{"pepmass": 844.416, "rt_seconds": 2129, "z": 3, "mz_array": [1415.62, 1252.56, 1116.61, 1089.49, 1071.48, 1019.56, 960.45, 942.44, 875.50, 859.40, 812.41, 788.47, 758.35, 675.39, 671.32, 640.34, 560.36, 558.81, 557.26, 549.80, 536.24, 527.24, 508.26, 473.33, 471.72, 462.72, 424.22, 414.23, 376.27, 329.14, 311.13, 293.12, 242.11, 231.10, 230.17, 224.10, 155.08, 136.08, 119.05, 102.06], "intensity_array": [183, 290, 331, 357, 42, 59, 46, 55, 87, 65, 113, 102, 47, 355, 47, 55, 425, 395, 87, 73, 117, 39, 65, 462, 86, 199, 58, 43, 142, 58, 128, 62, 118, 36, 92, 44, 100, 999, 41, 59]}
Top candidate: [TMT6plex]-YDYSTTEYYPGSSIDSPK[TMT6plex], probability 99%
Formula: C109[13C]8H169N21[15N]2O39; Share of listed intensity explained: 86%; From protein: DKNYY family protein (E8L03_03295, A0ABX6NBP6); Protein positions: 107-124; Organism: Oceanidesulfovibrio marinus; Neutral mass: 2530.226 Da; Order not shown by the fragments: Y1-D2, G11-S12
Peak labels:
376.27 y1
473.33 y2
560.36 y3
675.39 y4
788.47 y5
875.50 y6
1019.56 y8
1116.61 y9
558.81 y9 2+
640.34 y10 2+
508.26 b2
671.32 b3
758.35 b4
859.40 b5
960.45 b6
1089.49 b7
1252.56 b8
1415.62 b9
549.80 y9-H2O 2+
942.44 b6-H2O
1071.48 b7-H2O
155.08 int PG
224.10 int PGS-H2O
231.10 int TE
242.11 int PGS
329.14 int PGSS
557.26 int PGSSID
102.06 immonium E
136.08 immonium Y
230.17 whole tag

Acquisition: The material is from Oceanidesulfovibrio marinus. Sample details: run type: fraction series; strain: CS1; material: cells. Digestion of the proteins employed trypsin. MS2 spectra: HCD, acquired on Q Exactive Plus.